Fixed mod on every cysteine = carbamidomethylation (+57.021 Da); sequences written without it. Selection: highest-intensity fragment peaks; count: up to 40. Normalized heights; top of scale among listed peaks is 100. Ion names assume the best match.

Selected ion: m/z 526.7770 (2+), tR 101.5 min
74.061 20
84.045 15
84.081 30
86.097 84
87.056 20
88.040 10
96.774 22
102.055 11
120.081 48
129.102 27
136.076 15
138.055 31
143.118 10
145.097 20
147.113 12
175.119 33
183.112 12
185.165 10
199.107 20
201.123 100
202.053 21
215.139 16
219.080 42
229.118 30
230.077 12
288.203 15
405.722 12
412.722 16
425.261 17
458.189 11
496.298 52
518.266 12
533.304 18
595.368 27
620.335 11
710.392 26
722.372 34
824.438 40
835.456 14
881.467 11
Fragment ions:
175.119	y1
288.203	y2
425.261	y3
496.298	y4
595.368	y5
710.392	y6
824.438	y7
412.722	y7++
229.118	b2
458.189	b4
88.040	a1
201.123	a2
518.266	precursor-NH3++
230.077	internal ND
86.097	imm L/I
87.056	imm N
Possible peptides:
1. DLNDVAHLR: near certain, 99%
Chemical formula: C44H73N15O15; Explained intensity: 51%; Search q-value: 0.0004; Neutral mass: 1051.539 Da; Order not fixed by the main ion series: D1-L2

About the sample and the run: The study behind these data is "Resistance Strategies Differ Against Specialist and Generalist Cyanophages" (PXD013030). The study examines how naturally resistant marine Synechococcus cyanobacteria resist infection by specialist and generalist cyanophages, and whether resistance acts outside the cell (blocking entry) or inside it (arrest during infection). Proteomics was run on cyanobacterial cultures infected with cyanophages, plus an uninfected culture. Conditions of this sample: organism: Synechococcus; treatment: cyanophage infection. Digestion of the proteins employed trypsin. Fragment spectra were generated by HCD and measured on Q Exactive.